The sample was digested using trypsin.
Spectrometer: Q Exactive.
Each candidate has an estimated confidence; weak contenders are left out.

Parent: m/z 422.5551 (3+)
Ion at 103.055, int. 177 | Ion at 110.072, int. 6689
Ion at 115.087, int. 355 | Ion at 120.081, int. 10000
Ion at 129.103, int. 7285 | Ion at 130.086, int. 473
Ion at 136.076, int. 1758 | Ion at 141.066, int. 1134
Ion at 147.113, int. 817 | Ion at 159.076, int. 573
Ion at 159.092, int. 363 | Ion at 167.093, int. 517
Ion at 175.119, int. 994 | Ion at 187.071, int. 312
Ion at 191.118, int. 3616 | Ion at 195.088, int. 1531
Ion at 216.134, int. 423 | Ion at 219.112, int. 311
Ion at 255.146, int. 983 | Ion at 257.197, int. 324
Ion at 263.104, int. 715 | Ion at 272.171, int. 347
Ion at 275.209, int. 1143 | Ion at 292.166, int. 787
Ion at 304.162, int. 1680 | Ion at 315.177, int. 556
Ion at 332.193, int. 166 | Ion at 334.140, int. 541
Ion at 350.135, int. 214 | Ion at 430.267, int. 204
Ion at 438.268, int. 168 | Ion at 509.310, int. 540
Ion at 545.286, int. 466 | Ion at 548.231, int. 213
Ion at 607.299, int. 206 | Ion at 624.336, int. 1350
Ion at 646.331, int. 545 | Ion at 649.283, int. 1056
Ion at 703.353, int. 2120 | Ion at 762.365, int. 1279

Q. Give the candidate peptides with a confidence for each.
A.
1. KVTTDNFQNAK	high, 98%

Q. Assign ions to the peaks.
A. 120.081 is immonium F, 129.103 is y1-H2O, 130.086 is y1-NH3, 147.113 is y1, 304.162 is y5²⁺, 332.193 is y3, 430.267 is b4
Further peaks fit a co-eluting peptide: AFDAYKK/2 at m/z 421.73, with 219.112 is b2, 275.209 is y2, 334.140 is b3, 438.268 is y3, 509.310 is y4, 624.336 is y5